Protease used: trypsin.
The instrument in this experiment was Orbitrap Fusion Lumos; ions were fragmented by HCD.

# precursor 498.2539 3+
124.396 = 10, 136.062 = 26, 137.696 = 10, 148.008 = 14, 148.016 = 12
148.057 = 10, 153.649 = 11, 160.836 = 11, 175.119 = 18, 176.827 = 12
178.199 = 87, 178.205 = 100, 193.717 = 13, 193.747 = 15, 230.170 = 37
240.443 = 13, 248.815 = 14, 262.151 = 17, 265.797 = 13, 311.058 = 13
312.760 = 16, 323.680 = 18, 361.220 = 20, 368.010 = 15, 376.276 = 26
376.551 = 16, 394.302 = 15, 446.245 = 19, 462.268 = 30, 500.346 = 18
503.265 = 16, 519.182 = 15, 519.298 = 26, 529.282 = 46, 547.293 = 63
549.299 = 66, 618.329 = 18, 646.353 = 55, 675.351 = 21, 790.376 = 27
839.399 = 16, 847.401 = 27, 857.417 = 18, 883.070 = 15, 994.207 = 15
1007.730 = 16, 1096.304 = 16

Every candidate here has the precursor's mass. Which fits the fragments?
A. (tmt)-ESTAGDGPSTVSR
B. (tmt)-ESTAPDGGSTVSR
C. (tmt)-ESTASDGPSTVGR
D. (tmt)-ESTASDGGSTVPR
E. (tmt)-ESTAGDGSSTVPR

Option A: (tmt)-ESTAGDGPSTVSR. Matched ions (b and y): 13 for A, 8 for B, 5 for C, 4 for D and 9 for E.

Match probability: 99%
What each peak is:
175.119,y1
230.170,cleaved tag
262.151,y2
323.680,y6^2
361.220,y3
446.245,b2
462.268,y4
519.298,a3
529.282,b3-H2O
547.293,b3
549.299,y5
618.329,b4
646.353,y6
675.351,b5
790.376,b6
847.401,b7
857.417,y9-H2O